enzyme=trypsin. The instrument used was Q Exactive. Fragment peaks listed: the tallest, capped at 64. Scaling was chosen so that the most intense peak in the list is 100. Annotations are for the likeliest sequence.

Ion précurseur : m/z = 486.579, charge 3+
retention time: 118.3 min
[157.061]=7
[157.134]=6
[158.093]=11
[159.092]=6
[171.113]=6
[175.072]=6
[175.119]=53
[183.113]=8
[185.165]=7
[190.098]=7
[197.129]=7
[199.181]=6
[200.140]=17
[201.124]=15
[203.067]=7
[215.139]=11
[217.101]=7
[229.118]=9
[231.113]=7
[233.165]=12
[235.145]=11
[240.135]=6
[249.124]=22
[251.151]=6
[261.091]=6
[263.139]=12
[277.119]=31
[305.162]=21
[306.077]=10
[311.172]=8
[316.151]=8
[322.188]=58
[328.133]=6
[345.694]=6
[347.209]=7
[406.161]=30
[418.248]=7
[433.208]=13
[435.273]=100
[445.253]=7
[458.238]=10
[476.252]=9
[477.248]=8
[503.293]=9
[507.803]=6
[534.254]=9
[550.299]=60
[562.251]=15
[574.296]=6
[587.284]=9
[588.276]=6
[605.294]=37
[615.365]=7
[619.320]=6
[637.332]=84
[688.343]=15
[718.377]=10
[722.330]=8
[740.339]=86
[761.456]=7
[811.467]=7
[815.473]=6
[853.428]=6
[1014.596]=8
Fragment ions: 175.119 is y1, 322.188 is y2, 435.273 is y3, 550.299 is y4, 637.332 is y5, 740.339 is y6, 853.428 is y7, 200.140 is b2, 347.209 is b3, 476.252 is b4, 605.294 is b5, 718.377 is b6, 158.093 is y1-NH3, 305.162 is y2-NH3, 418.248 is y3-NH3, 619.320 is y5-H2O, 722.330 is y6-H2O, 183.113 is b2-NH3, 458.238 is b4-H2O, 587.284 is b5-H2O, 175.072 is int. SD-CO, 201.124 is int. DL-CO, 203.067 is int. SD, 217.101 is int. LC, 229.118 is int. DL, 249.124 is int. FE-CO, 277.119 is int. FE, 306.077 is int. CSD, 316.151 is int. SDL, 406.161 is int. FEE, 534.254 is int. KFEE
Candidate: AKFEELCSDLFR
Confidence: very high
Also possible: none
Theoretical neutral mass: 1456.7021 Da
Matched intensity: 74%
Bonds covered: 10 of 11
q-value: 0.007
Residues the ladder does not order: A1-K2